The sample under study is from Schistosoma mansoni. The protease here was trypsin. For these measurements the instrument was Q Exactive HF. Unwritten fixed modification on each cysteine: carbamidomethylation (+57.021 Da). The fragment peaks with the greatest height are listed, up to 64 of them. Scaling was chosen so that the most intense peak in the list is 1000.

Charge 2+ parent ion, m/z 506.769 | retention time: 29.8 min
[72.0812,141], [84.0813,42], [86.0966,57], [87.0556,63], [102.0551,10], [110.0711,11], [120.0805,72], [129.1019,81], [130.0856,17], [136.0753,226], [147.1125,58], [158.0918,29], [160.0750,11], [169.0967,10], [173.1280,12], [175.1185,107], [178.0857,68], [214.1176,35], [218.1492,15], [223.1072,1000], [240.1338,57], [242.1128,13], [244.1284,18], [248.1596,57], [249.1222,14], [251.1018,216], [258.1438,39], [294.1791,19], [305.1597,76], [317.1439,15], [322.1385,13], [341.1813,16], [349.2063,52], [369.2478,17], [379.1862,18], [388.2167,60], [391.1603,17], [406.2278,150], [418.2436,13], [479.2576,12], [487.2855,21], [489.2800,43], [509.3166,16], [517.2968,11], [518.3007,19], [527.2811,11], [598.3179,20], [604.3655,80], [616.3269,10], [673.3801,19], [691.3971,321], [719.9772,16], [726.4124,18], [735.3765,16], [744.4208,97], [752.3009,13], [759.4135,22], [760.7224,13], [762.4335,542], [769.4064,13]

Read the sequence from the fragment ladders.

The 2+ precursor ion, m/z 506.769, has neutral mass 1011.523 Da.

Series: y; read from: C-terminus; start: water plus a proton (19.018):
y1 147.1125: +128.0947 = K
y2 248.1596: +101.0471 = T
y3 349.2063: +101.0467 = T
y4 406.2278: +57.0215 = G
y6 604.3655: +198.1377 = a gap consistent with V + V
y7 691.3971: +87.0316 = S
y8 762.4335: +71.0364 = A
Taking the last y ion from MH+ leaves 250.10 = a gap consistent with S + Y

b series, N-terminal residue first, counted from a proton (1.007):
b2 251.1018: +250.0945 = a gap consistent with S + Y
b3 322.1385: +71.0367 = A

Combined: <gap 250.0945>AS<gap 198.1377>GTTK. These steps give only the mass of each gap.

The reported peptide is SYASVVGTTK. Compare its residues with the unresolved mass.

Gap 250.0945 -> SY (250.095)
Gap 198.1377 -> VV (198.137)
The peptide's calculated mass is 1011.524 Da.

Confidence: confident
Peak assignments:
| m/z | ion |
|---|---|
| 72.0812 | immonium V |
| 84.0813 | immonium K-NH3 |
| 129.1019 | y1-H2O |
| 130.0856 | y1-NH3 |
| 136.0753 | immonium Y |
| 147.1125 | y1 |
| 223.1072 | a2 |
| 240.1338 | internal-ASV-H2O |
| 248.1596 | y2 |
| 251.1018 | b2 |
| 258.1438 | internal-ASV |
| 322.1385 | b3 |
| 349.2063 | y3 |
| 388.2167 | y4-H2O |
| 391.1603 | b4-H2O |
| 406.2278 | y4 |
| 487.2855 | y5-H2O |
| 604.3655 | y6 |
| 673.3801 | y7-H2O |
| 691.3971 | y7 |
| 744.4208 | y8-H2O |
| 762.4335 | y8 |